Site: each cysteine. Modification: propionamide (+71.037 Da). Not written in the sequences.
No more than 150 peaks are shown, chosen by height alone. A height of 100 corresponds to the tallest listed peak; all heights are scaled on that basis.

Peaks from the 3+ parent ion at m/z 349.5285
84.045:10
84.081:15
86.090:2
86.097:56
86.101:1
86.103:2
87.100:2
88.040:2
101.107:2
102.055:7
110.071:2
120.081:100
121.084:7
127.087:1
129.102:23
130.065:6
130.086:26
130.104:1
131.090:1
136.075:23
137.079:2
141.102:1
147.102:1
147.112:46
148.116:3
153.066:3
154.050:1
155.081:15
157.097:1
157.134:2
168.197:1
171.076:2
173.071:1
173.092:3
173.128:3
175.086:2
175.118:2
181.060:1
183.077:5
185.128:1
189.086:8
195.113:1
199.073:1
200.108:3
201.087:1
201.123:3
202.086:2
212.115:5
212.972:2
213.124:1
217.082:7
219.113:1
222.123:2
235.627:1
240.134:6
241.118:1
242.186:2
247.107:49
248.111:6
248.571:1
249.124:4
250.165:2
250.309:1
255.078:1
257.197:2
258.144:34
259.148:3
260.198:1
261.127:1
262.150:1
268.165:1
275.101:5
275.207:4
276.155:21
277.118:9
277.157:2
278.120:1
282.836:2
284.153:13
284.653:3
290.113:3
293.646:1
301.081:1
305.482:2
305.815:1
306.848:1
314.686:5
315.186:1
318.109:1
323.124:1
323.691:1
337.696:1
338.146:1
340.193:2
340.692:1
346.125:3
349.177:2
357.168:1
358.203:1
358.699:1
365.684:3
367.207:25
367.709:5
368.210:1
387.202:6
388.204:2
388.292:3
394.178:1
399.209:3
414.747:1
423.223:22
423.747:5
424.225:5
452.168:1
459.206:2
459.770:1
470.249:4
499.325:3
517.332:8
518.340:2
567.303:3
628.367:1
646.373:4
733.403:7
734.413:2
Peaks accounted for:
mz,ion
147.112,y1
275.207,y2
388.292,y3
517.332,y4
646.373,y5
323.691,y5^2
733.403,y6
367.207,y6^2
423.747,y7^2
282.836,y7^3
201.087,b2
129.102,y1-H2O
130.086,y1-NH3
257.197,y2-H2O
499.325,y4-H2O
250.165,y4-H2O^2
628.367,y5-H2O
314.686,y5-H2O^2
358.203,y6-H2O^2
358.699,y6-NH3^2
414.747,y7-H2O^2
183.077,b2-H2O
102.055,a1
173.092,a2
346.125,int SEE
459.206,int LSEE
84.045,E-H2O immonium
84.081,K-NH3 immonium
86.097,L/I immonium
101.107,K immonium
87.100,L/I immonium M+1
130.104,y1-H2O M+1
131.090,y1-NH3 M+1
148.116,y1 M+1
315.186,y5-H2O^2 M+1
367.709,y6^2 M+1
368.210,y6^2 M+2
518.340,y4 M+1
Putative peptide: EALSEEIKK (confidence 99%)
Modifications: none
Molecular formula: C45H79N11O17
Error: -1.8 ppm
Bond coverage: 7 of 8
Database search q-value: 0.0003
From protein: Guanylate kinase (GUK1, P46195)
Location: 183-191
Taxon: Bos taurus
Residues the ladder does not order: E1-A2

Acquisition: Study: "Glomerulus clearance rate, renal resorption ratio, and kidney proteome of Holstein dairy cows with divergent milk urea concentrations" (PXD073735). Sample species: Bos taurus. Digestion was done with trypsin. Recorded on Q Exactive HF.